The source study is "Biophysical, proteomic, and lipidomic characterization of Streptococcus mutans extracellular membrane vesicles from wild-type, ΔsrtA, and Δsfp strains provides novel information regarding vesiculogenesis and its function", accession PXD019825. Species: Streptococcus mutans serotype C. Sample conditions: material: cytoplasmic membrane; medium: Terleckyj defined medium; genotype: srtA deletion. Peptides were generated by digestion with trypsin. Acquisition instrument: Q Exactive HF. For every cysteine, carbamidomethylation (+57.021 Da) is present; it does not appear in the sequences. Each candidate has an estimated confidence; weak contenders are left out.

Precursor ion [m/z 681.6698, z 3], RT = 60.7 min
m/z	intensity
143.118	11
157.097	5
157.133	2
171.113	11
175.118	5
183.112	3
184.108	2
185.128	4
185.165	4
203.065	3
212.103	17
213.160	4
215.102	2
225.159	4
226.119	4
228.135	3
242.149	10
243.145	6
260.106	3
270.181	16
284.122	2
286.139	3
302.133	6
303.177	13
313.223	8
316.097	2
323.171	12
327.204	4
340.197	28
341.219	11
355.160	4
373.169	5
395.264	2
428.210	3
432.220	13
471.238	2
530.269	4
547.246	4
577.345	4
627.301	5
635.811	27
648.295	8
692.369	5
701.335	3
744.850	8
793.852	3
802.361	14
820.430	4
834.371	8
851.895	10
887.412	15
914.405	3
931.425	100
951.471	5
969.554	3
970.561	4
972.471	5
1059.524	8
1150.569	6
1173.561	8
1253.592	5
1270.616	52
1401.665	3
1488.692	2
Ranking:
1. VGIAVDSMPNKPWTDEQR (confidence 99%)
Molecular formula: C88H139N25O29S; Theoretical neutral mass: 2041.9891 Da; Explained intensity: 85%; Bonds covered: 17 of 17; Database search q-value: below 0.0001; Stretches of unproven order: none
Assignments: y7 = 931.425 | y10 = 1270.616 | PNK internal = 340.197 | y10^2 = 635.811 | PN internal = 212.103 | b3 = 270.181 | y15^2 = 887.412 | y13^2 = 802.361 | y2 = 303.177 | y3 = 432.220 | GI-CO internal = 143.118 | b4 = 341.219 | GI internal = 171.113 | GIA internal = 242.149 | y14^2 = 851.895 | y12^2 = 744.850 | y8 = 1059.524 | y6 = 834.371 | a4 = 313.223 | y5 = 648.295 | y9 = 1173.561 | VDS internal = 302.133 | NK internal = 243.145 | b2 = 157.097 | y17^2 = 972.471 | y10-NH3 = 1253.592 | y10-NH3^2 = 627.301 | y1 = 175.118 | AVDS internal = 373.169 | IA internal = 185.128 | y4 = 547.246 | y8^2 = 530.269 | y11^2 = 701.335 | AVD internal = 286.139 | DS internal = 203.065 | y7-NH3 = 914.405 | y11 = 1401.665 | y13-NH3^2 = 793.852 | VDS-H2O internal = 284.122 | y12 = 1488.692 | PN-CO internal = 184.108 | VD internal = 215.102 | MPNK internal = 471.238 | IA-CO internal = 157.133